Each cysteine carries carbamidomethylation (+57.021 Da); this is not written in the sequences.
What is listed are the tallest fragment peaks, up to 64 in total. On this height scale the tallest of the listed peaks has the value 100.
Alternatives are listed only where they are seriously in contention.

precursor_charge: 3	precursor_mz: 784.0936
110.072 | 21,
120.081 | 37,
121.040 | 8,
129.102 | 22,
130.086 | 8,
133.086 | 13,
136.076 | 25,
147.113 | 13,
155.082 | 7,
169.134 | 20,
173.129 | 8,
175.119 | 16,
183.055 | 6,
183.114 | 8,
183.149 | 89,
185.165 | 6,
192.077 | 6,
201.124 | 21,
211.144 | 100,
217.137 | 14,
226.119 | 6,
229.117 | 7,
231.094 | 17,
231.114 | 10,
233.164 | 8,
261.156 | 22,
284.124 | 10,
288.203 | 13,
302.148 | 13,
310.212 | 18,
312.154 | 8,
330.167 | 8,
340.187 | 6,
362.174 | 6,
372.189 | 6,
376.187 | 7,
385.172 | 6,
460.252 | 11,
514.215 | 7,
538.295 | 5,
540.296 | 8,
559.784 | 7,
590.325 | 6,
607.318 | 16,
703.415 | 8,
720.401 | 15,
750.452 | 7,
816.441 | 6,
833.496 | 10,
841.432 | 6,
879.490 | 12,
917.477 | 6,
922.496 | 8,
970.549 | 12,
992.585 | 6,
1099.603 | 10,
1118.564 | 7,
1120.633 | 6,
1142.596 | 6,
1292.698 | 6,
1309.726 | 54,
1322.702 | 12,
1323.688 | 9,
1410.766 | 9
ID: PLVTEATEVTPLEHLIFAQNK
Match confidence: 99%
Could also be: none
Modified residues: none | Formula: C107H172N26O33 | Error: +0.4 ppm | Residues the ladder does not order: P1-L2, T4-E5, A6-E8, P11-L12, A18-Q19
Peak assignments:
mz,ion
110.072,imm H
120.081,imm F
129.102,y1-H2O
130.086,y1-NH3
147.113,y1
173.129,int(VT-CO)
183.114,int(VT-H2O)
183.149,a2
201.124,int(VT)
211.144,b2
229.117,int(EV)
261.156,y2
310.212,b3
312.154,int(VTE-H2O)
330.167,int(VTE)
340.187,int(PLE)
372.189,y3-NH3
460.252,y4
540.296,b5
607.318,y5
703.415,int(PLEHLI)
720.401,y6
833.496,y7
841.432,b8
922.496,b9-H2O
970.549,y8
1099.603,y9
1292.698,y11-NH3
1309.726,y11
1410.766,y12

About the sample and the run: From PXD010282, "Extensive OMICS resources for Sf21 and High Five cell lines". Species in the dataset: Spodoptera frugiperda and Trichoplusia ni. Digestion enzyme: trypsin. The software merged each recognised isotope cluster into one peak at charge 1.